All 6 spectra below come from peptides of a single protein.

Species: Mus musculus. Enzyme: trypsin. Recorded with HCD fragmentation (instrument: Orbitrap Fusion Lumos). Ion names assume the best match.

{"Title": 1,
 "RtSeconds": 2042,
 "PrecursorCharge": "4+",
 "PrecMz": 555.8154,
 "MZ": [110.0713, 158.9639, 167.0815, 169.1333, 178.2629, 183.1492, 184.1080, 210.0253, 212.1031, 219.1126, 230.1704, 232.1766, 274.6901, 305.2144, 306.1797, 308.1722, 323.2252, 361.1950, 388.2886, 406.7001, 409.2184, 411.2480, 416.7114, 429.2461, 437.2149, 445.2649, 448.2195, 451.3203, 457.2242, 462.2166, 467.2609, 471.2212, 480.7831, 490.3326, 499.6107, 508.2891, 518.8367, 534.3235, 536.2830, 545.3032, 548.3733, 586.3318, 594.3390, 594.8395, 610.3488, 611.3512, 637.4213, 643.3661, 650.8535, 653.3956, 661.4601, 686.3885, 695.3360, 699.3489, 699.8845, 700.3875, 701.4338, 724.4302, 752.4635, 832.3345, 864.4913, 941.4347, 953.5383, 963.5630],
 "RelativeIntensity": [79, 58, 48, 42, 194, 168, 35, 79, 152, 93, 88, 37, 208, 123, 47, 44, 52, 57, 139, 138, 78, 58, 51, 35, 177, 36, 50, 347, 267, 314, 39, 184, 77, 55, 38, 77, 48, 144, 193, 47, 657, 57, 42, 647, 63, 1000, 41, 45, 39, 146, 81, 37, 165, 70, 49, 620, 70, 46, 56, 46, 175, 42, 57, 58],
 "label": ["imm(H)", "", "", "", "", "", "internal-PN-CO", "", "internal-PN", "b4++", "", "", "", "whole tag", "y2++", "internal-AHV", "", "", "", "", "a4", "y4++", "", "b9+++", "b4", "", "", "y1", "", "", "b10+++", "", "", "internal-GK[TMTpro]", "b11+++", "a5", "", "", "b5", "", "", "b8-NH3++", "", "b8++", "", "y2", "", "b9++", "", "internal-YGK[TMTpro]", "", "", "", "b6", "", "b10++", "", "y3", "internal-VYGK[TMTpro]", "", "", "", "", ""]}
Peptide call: VEAHVYGK[TMTpro]PNPIC[Carbamidomethyl]K[TMTpro]
ID confidence: confident, 99%
Competing matches: n/a

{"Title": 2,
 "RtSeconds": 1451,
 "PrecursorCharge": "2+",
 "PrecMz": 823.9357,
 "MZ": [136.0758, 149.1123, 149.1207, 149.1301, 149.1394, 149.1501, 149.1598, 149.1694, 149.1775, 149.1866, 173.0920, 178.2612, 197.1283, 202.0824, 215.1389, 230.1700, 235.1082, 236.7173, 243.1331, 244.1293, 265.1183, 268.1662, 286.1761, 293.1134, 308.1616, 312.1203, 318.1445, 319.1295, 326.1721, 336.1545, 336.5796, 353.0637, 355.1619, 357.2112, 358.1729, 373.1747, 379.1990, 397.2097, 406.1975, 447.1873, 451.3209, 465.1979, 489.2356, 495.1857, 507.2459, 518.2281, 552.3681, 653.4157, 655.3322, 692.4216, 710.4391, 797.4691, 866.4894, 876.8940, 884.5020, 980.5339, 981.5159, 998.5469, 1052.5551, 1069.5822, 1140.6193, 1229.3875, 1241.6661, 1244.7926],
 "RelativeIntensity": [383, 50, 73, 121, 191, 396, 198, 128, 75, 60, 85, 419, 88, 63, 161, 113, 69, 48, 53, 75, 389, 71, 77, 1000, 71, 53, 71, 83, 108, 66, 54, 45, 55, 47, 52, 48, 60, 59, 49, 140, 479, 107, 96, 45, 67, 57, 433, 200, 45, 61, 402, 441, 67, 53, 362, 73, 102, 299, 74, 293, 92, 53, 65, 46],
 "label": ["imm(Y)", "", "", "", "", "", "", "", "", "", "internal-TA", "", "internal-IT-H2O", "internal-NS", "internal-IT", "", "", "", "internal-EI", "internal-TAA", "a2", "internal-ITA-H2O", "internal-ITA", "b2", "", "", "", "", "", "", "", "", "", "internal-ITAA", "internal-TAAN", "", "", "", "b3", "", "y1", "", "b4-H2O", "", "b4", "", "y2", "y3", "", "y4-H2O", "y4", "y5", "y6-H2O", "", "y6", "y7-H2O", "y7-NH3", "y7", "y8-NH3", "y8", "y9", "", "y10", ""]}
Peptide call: YEITAANSSGTTK[TMTpro]
ID confidence: confident, 99%
Competing matches: n/a

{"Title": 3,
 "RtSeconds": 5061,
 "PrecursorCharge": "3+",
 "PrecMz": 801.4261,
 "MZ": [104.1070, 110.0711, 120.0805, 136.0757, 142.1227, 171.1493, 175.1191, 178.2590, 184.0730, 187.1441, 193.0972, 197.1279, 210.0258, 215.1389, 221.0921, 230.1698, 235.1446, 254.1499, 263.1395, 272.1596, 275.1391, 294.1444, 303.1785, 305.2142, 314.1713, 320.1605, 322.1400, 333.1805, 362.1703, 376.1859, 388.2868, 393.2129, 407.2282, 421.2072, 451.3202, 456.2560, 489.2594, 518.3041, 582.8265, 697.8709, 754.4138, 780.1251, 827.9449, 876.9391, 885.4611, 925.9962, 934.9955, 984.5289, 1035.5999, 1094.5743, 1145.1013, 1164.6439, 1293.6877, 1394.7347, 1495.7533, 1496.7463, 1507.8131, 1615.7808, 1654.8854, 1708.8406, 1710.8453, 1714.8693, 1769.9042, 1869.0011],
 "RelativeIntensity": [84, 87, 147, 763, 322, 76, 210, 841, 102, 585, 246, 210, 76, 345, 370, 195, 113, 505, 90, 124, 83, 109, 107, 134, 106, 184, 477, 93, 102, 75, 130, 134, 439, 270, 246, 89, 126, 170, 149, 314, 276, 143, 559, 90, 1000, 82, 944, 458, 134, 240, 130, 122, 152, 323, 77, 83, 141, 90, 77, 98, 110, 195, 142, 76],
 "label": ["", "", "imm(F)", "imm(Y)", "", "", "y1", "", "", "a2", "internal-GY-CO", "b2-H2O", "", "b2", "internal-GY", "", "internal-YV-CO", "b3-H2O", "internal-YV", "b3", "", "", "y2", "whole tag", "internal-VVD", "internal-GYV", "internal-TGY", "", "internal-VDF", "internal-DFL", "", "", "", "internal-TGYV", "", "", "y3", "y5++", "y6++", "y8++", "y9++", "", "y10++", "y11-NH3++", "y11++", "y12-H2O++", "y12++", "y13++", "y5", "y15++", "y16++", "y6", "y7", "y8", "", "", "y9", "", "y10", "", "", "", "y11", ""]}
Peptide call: ITGYVVDFLTEENK[TMTpro]WQR
ID confidence: confident, 99%
Competing matches: n/a

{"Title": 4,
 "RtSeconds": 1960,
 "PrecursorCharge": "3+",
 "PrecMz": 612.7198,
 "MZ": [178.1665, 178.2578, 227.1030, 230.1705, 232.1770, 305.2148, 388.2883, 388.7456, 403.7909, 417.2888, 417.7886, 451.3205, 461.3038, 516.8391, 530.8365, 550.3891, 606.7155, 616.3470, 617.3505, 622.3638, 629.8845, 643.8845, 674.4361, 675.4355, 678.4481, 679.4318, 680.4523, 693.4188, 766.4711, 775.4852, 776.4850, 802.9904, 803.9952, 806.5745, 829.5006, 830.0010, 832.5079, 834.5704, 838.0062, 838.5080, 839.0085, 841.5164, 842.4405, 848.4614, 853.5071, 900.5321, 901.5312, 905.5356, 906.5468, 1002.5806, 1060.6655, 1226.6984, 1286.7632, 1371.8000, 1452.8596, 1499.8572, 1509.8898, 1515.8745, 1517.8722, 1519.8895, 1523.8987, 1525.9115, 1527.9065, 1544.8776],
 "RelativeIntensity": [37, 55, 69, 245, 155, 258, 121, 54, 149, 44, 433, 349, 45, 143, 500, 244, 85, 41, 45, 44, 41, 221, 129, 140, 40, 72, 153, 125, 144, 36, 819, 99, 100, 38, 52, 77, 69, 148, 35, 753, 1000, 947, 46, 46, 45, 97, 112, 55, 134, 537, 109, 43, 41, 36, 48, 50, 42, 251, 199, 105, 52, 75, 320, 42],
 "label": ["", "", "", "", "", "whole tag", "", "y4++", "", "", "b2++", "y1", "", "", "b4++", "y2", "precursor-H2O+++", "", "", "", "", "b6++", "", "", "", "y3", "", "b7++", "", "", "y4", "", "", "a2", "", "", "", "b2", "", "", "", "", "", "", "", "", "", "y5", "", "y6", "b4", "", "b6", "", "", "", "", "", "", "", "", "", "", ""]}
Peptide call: [TMTpro]-PK[TMTpro]PEPEVK[TMTpro]
ID confidence: confident, 99%
Competing matches: n/a

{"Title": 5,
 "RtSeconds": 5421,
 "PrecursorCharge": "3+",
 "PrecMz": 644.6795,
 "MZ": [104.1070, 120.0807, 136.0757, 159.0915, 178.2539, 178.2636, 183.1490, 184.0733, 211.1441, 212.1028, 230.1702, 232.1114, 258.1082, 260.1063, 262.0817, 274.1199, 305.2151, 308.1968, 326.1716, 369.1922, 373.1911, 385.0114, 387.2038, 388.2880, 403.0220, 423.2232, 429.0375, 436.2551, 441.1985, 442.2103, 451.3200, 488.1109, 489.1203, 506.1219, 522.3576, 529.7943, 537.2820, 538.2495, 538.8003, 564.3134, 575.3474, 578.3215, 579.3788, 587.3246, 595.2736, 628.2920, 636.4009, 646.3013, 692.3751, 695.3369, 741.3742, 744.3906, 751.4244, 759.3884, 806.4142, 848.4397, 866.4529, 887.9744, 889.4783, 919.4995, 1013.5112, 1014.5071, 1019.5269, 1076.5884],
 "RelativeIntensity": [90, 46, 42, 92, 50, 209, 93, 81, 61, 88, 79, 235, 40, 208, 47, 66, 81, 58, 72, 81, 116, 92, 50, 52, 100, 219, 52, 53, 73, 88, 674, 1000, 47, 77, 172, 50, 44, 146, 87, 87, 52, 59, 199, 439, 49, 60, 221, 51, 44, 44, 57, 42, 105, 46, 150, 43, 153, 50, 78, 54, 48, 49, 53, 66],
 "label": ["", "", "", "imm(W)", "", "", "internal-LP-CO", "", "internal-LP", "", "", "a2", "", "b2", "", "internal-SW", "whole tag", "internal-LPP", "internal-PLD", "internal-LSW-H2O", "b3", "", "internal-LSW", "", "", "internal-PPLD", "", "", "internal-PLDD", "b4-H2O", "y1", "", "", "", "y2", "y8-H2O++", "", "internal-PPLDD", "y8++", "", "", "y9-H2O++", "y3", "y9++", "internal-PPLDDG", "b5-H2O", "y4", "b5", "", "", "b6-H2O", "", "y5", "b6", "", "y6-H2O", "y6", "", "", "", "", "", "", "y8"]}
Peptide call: C[Carbamidomethyl]VLSWLPPLDDGGAK[TMTpro]
ID confidence: confident, 99%
Competing matches: n/a

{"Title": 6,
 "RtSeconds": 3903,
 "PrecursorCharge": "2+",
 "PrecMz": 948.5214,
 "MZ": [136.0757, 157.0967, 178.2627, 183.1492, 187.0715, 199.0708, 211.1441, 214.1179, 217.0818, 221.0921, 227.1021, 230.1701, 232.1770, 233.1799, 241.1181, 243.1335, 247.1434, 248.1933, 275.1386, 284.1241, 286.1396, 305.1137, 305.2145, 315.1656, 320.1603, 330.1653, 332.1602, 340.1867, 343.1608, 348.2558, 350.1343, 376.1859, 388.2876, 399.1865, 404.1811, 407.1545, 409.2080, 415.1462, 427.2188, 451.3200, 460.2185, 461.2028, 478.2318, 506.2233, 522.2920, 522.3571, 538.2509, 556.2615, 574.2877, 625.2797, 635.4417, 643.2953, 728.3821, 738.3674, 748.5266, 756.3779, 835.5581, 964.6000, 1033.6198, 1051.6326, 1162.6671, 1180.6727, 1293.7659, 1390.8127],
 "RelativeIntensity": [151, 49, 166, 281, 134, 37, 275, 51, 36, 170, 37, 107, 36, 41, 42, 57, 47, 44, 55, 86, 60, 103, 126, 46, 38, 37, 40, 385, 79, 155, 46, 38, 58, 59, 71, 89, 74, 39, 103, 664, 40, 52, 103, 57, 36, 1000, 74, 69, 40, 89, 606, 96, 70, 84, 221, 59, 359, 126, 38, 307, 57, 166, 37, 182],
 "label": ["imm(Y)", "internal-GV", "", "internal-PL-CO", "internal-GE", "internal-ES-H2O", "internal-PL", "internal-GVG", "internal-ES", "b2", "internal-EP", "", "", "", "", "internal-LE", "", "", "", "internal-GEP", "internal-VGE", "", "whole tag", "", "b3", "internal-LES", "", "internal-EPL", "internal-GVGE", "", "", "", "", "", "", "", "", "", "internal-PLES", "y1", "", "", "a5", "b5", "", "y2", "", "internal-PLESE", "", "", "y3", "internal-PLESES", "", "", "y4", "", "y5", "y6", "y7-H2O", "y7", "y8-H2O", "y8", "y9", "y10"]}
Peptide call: YGVGEPLESESLIAK[TMTpro]
ID confidence: confident, 99%
Competing matches: n/a

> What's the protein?
Titin (Ttn, A2ASS6).